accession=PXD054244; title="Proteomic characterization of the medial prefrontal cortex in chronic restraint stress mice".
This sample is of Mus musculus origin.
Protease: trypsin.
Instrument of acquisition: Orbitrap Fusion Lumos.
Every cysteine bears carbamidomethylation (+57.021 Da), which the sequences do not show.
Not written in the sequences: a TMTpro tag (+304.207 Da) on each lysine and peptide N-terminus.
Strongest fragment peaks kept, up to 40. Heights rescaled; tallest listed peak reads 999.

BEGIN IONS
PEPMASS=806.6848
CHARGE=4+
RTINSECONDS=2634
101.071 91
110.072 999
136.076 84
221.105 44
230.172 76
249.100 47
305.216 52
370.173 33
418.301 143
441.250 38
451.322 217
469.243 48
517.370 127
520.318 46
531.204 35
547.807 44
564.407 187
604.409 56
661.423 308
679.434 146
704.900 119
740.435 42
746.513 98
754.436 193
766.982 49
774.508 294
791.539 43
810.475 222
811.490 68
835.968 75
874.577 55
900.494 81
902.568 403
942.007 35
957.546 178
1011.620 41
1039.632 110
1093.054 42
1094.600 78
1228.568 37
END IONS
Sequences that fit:
1) LVSGIQHPGSAGVYETTQHFMDIK, 99%
Error: +3.4 ppm | Share of listed intensity explained: 89% | Species: Mus musculus | Residues whose order the peaks leave open: S3-G4, P8-G12, T16-Q18
Assigned peaks:
- imm(Q), 101.071
- imm(H), 110.072
- imm(Y), 136.076
- cleaved tag, 305.216
- internal PGSAG, 370.173
- b1+, 418.301
- y1+, 451.322
- internal PGSAGV, 469.243
- b2+, 517.370
- b7++, 520.318
- internal HFMD, 531.204
- y6++, 547.807
- y2+, 564.407
- b4+, 661.423
- y3+, 679.434
- b12++, 704.900
- a5+, 746.513
- b13++, 754.436
- b5+, 774.508
- y4+, 810.475
- b14++, 835.968
- a6+, 874.577
- b15++, 900.494
- b6+, 902.568
- b16-H2O++, 942.007
- y5+, 957.546
- b7+, 1039.632
- y17++, 1093.054
- y6+, 1094.600